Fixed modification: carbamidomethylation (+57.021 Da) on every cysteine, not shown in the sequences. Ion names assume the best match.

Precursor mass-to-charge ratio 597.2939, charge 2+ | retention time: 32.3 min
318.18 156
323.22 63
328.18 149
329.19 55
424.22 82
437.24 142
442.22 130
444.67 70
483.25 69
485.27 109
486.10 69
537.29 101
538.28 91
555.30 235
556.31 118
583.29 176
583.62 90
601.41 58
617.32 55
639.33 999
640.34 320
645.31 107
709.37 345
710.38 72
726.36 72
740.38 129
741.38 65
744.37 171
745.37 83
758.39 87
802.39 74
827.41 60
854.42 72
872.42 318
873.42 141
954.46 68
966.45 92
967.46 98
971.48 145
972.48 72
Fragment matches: 639.33 y6, 709.37 b7, 640.34 y6 M+1, 872.42 b8, 555.30 b5, 971.48 b9, 437.24 b4-NH3, 873.42 b8 M+1, 740.38 y7, 485.27 y4, 537.29 b5-H2O, 966.45 y9, 710.38 b7 M+1, 972.48 b9 M+1, 854.42 b8-H2O, 954.46 b9-NH3, 741.38 y7 M+1
Plausible peptides: {"INPETPGYVGF": "high"}
Mods: none; Molecular formula: C56H80N12O17; Monoisotopic mass: 1192.5764 Da; Backbone bonds with an ion: 6 of 10; Source protein: Septin-2 (SEPTIN2, Q15019); Location: 10-20

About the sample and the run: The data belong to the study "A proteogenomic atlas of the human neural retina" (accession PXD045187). The sample was taken from Homo sapiens. Experimental condition: material: neural retina; clinical group: healthy (no visual impairment). Protease used: chymotrypsin. The experiment used timsTOF Pro 2 as its mass spectrometer. Expect fragment mass errors of up to 0.5 m/z.